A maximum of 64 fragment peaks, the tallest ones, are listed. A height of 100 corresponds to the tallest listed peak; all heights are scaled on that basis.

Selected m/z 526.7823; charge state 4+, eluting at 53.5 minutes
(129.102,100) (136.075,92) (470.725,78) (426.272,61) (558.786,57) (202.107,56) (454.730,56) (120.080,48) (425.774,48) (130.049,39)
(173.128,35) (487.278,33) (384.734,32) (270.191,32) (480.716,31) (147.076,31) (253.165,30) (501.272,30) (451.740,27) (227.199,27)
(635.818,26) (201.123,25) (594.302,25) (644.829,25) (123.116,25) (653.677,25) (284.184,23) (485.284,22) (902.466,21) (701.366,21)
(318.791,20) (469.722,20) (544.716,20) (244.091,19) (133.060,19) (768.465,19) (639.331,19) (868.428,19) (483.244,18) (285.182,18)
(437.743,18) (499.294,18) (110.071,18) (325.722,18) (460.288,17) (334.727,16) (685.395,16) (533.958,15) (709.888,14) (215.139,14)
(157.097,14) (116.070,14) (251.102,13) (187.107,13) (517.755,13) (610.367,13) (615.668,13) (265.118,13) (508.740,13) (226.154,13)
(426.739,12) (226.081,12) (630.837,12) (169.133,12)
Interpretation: LRPKDYEVDATLKSLNNQ
Estimated probability: 99%
Formula: C91H150N26O31
Cleavages seen: 9 of 17
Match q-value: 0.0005
Source protein: Collagen alpha-2(I) chain (COL1A2, P08123)
Protein's organism: Homo sapiens
Residues whose order the peaks leave open: L1-R2, P3-D5, Y6-E7, K13-N17
Fragment matches: y1 = 147.076, b2 = 270.191, b5 = 610.367, b7 = 902.466, b7++ = 451.740, b8++ = 501.272, b9++ = 558.786, b10++ = 594.302, b11++ = 644.829, b12++ = 701.366, y1-NH3 = 130.049, y2-NH3 = 244.091, b2-NH3 = 253.165, b11-H2O++ = 635.818, imm(Y) = 136.075

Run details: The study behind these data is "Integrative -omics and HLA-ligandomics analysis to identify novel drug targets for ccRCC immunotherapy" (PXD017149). Sample: Homo sapiens. Recorded for this sample: material: tumor tissue; clinical group: clear cell renal cell carcinoma; extract: HLA class II peptides (Tü39 and L243 immunoprecipitation). Peptides analyzed as is, no protease digest. Run on LTQ Orbitrap, fragmented with HCD.